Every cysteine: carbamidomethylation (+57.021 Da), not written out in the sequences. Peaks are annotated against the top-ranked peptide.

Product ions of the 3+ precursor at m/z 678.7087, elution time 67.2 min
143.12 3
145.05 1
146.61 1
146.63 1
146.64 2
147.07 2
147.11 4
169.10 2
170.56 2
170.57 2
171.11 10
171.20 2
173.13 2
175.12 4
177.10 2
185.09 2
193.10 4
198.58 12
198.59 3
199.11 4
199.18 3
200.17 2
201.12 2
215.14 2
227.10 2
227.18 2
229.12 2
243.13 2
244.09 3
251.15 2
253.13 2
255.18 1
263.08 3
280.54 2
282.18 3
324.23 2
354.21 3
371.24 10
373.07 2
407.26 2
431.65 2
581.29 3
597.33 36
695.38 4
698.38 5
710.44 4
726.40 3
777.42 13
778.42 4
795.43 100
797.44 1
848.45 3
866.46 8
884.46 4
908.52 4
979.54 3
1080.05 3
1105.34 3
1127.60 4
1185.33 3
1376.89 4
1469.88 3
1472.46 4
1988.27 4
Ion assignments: y(1) +R at 175.12; y(3) +PV at 371.24; y(5) +PE at 597.33; y(6) +T at 698.38; y(7) +P at 795.43; y(8) +L at 908.52; b(2) +AP at 169.10; b(3) +L at 282.18; b(7) at 726.40; b(8) +A at 797.44; b(9) +S at 884.46; y(3)-17 at 354.21; y(7)-18 at 777.42; b(9)-18 at 866.46; b(10)-18 at 979.54; internal PT-28 at 171.11; internal SL-28 at 173.13; internal PT at 199.11; internal LI-28 at 199.18; internal SL at 201.12; internal IT at 215.14; internal PE at 227.10; internal LI at 227.18; internal LE at 243.13; internal PLI at 324.23
Matches:
1. APLITETASLELPTPEPVR: very strong
Modifications: none
Precursor mass error: -0.1 ppm
Explained intensity: 67%
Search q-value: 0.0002
Neutral mass: 2033.104 Da
Order taken from the database: A1-P2, I4-T7, L10-E11, P15-E16, P17-V18

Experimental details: Organism(s): Schistosoma mansoni. Recorded for this sample: material: esophageal fragment of adult worm; time: adult, 45 days after mouse infection. Digested with trypsin. Instrument for these spectra: Q Exactive HF.